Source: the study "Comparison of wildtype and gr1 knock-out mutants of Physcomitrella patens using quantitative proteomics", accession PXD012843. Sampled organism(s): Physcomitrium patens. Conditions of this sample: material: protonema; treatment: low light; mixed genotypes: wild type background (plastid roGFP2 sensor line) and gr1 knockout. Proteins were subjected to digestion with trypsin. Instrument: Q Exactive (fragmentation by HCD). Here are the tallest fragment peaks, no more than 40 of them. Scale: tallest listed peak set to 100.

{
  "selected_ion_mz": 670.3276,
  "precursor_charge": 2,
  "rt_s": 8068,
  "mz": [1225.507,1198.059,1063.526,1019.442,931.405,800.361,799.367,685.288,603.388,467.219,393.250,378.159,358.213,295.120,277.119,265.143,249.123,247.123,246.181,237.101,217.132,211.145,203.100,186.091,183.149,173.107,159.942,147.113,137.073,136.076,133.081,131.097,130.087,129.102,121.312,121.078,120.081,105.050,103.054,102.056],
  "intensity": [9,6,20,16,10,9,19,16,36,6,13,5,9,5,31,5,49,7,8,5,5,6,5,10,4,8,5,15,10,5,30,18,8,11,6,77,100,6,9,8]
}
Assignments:
ion	m/z
y1 +K	147.113
y2 +V	246.181
y3 +F	393.250
y5 +PL	603.388
y9	1063.526
b2 +FE	277.119
y1-18	129.102
y1-17	130.087
a2	249.123
internal PL-28	183.149
internal PL	211.145
internal PLF	358.213
imm(E)	102.056
imm(F)	120.081
Sequence: FETEDDPLFVK, very high
PTMs: none
Calculated mass: 1338.6343 Da
Share of listed intensity explained: 50%
Cleavages seen: 5 of 10
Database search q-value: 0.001
Observed mass: 1338.641 Da